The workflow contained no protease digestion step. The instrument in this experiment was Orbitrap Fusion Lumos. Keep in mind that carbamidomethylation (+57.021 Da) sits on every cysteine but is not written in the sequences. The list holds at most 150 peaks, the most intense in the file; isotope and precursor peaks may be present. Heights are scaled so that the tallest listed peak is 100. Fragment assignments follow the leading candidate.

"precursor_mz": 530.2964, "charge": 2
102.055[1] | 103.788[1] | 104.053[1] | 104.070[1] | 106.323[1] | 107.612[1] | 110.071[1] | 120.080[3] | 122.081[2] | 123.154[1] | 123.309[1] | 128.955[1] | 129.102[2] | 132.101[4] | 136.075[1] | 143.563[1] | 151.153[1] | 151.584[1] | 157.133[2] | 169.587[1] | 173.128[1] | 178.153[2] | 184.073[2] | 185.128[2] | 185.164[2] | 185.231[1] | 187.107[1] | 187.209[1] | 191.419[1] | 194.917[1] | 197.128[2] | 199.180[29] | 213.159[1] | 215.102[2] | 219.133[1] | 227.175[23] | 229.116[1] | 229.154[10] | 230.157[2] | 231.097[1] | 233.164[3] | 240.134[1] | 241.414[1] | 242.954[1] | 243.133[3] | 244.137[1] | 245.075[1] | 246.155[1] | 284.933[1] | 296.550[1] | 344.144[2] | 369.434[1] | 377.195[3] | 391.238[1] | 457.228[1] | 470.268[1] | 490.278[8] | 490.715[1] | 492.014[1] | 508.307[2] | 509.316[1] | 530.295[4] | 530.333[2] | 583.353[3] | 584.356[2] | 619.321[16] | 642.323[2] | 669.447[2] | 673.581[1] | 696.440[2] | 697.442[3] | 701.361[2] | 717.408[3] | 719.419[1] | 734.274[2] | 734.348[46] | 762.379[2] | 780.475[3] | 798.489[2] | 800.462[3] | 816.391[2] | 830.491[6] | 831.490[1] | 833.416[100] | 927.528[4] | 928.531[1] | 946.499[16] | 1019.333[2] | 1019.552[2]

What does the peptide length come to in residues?
9 residues long.

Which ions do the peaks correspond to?
833.416 is y7, 734.348 is y6, 199.180 is a2, 227.175 is b2, 946.499 is y8, 619.321 is y5, 490.278 is y4, 530.295 is precursor(2+), 377.195 is y3, 243.133 is internal EI, 185.164 is internal LV-28, 816.391 is y7-17, 215.102 is internal VD, 344.144 is internal VDE, 457.228 is internal LVDE, 246.155 is y2, 213.159 is internal LV, 102.055 is E immonium, 245.075 is internal DE, 187.107 is internal VD-28, 244.137 is internal EI iso1, 104.053 is M immonium

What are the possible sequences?
1) LLVDEIMRA, probability 0.99

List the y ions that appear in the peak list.
y2, y3, y4, y5, y6, y7 and y8.